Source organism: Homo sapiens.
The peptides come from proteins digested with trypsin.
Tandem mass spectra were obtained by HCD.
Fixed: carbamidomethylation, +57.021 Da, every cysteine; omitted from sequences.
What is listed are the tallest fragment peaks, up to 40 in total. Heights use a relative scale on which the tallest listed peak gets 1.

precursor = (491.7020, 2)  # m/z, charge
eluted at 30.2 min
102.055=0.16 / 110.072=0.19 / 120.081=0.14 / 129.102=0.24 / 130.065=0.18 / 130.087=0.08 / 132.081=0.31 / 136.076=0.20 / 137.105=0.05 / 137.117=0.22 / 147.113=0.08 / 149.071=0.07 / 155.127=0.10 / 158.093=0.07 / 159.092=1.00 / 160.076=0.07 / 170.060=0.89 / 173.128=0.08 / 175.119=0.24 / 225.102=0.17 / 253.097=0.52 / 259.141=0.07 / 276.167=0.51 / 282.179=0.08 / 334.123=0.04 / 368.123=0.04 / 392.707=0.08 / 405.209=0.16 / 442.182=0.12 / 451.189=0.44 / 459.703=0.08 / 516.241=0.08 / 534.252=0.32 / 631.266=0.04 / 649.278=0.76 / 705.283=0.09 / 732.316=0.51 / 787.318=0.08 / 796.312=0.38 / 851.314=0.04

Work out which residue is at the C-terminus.
R = arginine.

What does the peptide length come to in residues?
Length: 7 residues.

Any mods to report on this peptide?
Yes. On the peptide: oxidation on M2.

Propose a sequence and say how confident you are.
- WM[Oxidation]DEETR | 0.99

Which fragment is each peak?
102.055 immonium E
158.093 y1-NH3
159.092 immonium W
175.119 y1
259.141 y2-NH3
276.167 y2
334.123 b2
405.209 y3
459.703 p-CH4SO^2+
516.241 y4-H2O
534.252 y4
631.266 y5-H2O
649.278 y5
732.316 y6-CH4SO
796.312 y6

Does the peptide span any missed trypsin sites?
Zero.

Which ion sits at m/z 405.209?
m/z 405.209, ion y3, the last 3 residues (ETR), charge 1+.

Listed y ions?
y1, y2, y3, y4, y5 and y6.

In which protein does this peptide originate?
Endothelin-converting enzyme 1 (ECE1, P42892), residues 484 to 490.